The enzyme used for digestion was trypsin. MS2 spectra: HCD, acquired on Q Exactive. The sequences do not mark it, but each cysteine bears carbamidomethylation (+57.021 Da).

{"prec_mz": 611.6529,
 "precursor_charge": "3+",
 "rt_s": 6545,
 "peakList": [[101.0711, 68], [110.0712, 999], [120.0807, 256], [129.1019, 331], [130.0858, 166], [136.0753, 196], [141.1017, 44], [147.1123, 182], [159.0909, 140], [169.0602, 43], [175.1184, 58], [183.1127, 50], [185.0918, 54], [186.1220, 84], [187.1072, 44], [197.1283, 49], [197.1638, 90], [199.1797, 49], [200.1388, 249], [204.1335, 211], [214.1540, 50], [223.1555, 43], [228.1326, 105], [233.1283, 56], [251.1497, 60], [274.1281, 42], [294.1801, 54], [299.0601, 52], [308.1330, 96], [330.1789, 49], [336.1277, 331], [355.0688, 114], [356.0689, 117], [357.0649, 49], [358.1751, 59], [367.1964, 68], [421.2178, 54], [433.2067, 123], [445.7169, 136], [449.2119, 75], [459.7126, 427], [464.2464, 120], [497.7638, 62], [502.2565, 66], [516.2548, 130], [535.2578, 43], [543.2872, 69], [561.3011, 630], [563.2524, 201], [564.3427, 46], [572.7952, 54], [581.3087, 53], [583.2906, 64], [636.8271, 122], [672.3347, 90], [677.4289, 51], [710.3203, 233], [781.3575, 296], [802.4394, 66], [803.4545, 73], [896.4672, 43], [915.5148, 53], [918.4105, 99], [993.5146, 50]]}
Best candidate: [-17.0265]-QSHLNFAHLLQPPYGK
Reliability: high
Modified residues: cyclisation to pyroglutamate on the N-terminus; Chemical formula: C86H125N23O22; Matched intensity: 76%; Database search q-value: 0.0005; Order not shown by the fragments: Q1-H3
Peak annotations: [(110.0712, "Imm-H"), (561.3011, "y5"), (459.7126, "b8²⁺"), (129.1019, "y1-H2O"), (336.1277, "b3"), (781.3575, "b7"), (120.0807, "Imm-F"), (200.1388, "internal-LN-CO"), (710.3203, "b6"), (204.1335, "y2"), (563.2524, "b5"), (136.0753, "Imm-Y"), (147.1123, "y1"), (130.0858, "y1-NH3"), (516.2548, "b9²⁺"), (636.8271, "b11²⁺"), (464.2464, "y4"), (228.1326, "internal-LN"), (918.4105, "b8"), (308.1330, "a3"), (672.3347, "y6-NH3"), (186.1220, "y2-H2O"), (449.2119, "b4"), (101.0711, "Imm-Q"), (367.1964, "y3"), (802.4394, "y7"), (251.1497, "internal-HL"), (358.1751, "internal-PPY"), (421.2178, "a4"), (572.7952, "b10²⁺"), (915.5148, "y8"), (187.1072, "y2-NH3"), (223.1555, "internal-HL-CO"), (535.2578, "a5")]